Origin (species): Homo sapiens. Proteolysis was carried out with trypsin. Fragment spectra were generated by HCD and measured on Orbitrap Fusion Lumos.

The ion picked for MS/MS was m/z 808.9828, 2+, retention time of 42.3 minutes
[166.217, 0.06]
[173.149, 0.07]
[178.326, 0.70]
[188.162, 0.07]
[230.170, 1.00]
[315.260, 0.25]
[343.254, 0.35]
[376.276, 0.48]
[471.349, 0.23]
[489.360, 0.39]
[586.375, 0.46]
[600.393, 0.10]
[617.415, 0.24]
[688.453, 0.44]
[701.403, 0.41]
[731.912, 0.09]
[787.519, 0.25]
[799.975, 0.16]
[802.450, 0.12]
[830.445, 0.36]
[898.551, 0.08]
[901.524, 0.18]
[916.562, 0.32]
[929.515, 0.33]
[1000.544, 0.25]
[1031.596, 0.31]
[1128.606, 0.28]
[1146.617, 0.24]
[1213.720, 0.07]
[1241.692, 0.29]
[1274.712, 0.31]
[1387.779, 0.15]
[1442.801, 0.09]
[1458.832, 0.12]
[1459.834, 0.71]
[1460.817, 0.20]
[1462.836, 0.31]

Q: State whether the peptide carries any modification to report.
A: Yes. To report: a TMT 6/10/11-plex tag on K2 and a TMT 6/10/11-plex tag on K10.

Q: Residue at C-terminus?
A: K (lysine).

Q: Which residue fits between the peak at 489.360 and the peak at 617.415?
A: The residue mass of glutamine (Q) is 128.059, which matches the gap of 128.055.

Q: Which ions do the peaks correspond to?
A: 230.170 [tag ion] | 376.276 [y1] | 471.349 [b2] | 489.360 [y2] | 586.375 [b3] | 600.393 [y3-NH3] | 617.415 [y3] | 688.453 [y4] | 701.403 [b4] | 787.519 [y5] | 799.975 [parent-H2O^2] | 802.450 [a5] | 830.445 [b5] | 898.551 [y6-H2O] | 901.524 [a6] | 916.562 [y6] | 929.515 [b6] | 1000.544 [b7] | 1031.596 [y7] | 1128.606 [b8] | 1146.617 [y8] | 1241.692 [b9]

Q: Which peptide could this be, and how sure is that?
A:
#1 LK[TMT6plex]DDEVAQLK[TMT6plex] 99%

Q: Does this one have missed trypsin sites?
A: The count is 1, after K2.